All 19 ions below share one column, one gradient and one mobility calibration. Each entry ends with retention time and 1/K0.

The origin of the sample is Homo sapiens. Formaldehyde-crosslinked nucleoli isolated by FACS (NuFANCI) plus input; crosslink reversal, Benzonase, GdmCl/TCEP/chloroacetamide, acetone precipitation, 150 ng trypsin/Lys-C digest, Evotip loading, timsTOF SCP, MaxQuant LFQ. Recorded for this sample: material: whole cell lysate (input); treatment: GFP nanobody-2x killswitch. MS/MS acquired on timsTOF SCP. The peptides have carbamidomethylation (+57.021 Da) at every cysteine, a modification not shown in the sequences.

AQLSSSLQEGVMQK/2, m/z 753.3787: 28.3 min, 1/K0 1.056
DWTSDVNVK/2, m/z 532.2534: 27.7 min, 1/K0 0.849
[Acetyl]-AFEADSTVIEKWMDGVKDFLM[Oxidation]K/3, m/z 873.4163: 40.8 min, 1/K0 1.060
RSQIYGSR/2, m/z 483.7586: 11.3 min, 1/K0 0.830
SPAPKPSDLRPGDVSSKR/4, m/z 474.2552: 16.6 min, 1/K0 0.800
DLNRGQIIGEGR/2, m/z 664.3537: 20.7 min, 1/K0 0.958
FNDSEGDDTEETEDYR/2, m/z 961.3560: 18.1 min, 1/K0 1.086
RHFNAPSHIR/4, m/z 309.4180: 11.9 min, 1/K0 0.658
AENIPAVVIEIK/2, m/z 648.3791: 43.4 min, 1/K0 0.950
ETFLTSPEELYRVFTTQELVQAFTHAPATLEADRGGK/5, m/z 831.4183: 62.1 min, 1/K0 1.029
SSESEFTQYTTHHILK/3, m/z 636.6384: 29.4 min, 1/K0 0.881
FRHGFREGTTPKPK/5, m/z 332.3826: 11.5 min, 1/K0 0.680
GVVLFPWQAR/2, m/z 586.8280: 49.1 min, 1/K0 0.884
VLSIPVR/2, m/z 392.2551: 29.6 min, 1/K0 0.742
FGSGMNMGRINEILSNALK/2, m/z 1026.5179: 52.7 min, 1/K0 1.192
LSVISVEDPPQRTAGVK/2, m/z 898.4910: 30.0 min, 1/K0 1.157
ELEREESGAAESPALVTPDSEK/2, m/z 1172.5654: 25.4 min, 1/K0 1.253
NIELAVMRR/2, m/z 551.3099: 28.6 min, 1/K0 0.917
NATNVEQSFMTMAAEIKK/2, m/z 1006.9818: 47.0 min, 1/K0 1.232